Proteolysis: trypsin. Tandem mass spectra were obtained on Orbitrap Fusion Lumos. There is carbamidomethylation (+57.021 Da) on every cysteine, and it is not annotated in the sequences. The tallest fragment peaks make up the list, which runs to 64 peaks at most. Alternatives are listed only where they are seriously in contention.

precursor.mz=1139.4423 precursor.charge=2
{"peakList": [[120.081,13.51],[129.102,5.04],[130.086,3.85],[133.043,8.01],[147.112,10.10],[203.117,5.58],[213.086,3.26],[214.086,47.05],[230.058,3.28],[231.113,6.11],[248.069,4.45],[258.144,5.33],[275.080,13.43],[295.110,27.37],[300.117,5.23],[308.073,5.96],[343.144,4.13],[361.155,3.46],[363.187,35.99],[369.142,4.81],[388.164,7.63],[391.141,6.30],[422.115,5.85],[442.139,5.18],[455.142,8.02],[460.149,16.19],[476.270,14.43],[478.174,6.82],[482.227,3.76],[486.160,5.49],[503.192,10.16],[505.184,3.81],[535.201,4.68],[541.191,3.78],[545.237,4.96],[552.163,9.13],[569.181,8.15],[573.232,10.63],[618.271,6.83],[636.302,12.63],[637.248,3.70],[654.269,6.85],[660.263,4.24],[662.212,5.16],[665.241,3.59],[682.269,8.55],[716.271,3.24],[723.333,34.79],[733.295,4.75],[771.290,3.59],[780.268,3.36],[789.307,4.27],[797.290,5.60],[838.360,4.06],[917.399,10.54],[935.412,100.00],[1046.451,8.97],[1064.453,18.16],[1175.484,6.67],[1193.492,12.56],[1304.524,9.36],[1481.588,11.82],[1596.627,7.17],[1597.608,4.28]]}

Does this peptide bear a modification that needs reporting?
Yes. Reportable: oxidation on M2.

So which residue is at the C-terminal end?
K (lysine).

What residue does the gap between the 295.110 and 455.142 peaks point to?
Between the peaks lies a gap of 160.032, matching cysteine (C) with carbamidomethylation, for which the residue mass is 160.031.

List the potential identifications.
FM[Oxidation]CNLDCQEEPDSCISEK [99%]

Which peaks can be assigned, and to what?
147.11 (y1), 363.19 (y3), 476.27 (y4), 636.30 (y5), 723.33 (y6), 838.36 (y7), 935.41 (y8), 1064.45 (y9), 1193.49 (y10), 1481.59 (y12), 1596.63 (y13), 295.11 (b2), 455.14 (b3), 569.18 (b4), 682.27 (b5), 797.29 (b6), 129.10 (y1-H2O), 130.09 (y1-NH3), 258.14 (y2-H2O), 917.40 (y8-H2O), 1046.45 (y9-H2O), 1175.48 (y10-H2O), 1304.52 (y11-NH3), 231.11 (b2-CH4SO), 391.14 (b3-CH4SO), 505.18 (b4-CH4SO), 552.16 (b4-NH3), 618.27 (b5-CH4SO), 665.24 (b5-NH3), 733.30 (b6-CH4SO), 780.27 (b6-NH3), 541.19 (a4), 654.27 (a5), 213.09 (internal PD), 230.06 (internal SC-H2O), 248.07 (internal SC), 275.08 (internal CN), 300.12 (internal PDS), 308.07 (internal M[Oxidation]C), 343.14 (internal SCI-H2O), 361.16 (internal SCI), 388.16 (internal CNL), 422.12 (internal M[Oxidation]CN), 460.15 (internal PDSC), 503.19 (internal CNLD), 535.20 (internal M[Oxidation]CNL), 573.23 (internal PDSCI), 660.26 (internal PDSCIS), 120.08 (immonium F), 133.04 (immonium C(cam))

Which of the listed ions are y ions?
y1, y3, y4, y5, y6, y7, y8, y9, y10, y12 and y13.

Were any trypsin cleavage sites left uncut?
The peptide contains none.

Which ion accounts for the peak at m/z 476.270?
The ion observed at m/z 476.270 is y4. It represents the last 4 residues (ISEK), charge 1+.

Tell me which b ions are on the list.
b2, b3, b4, b5 and b6.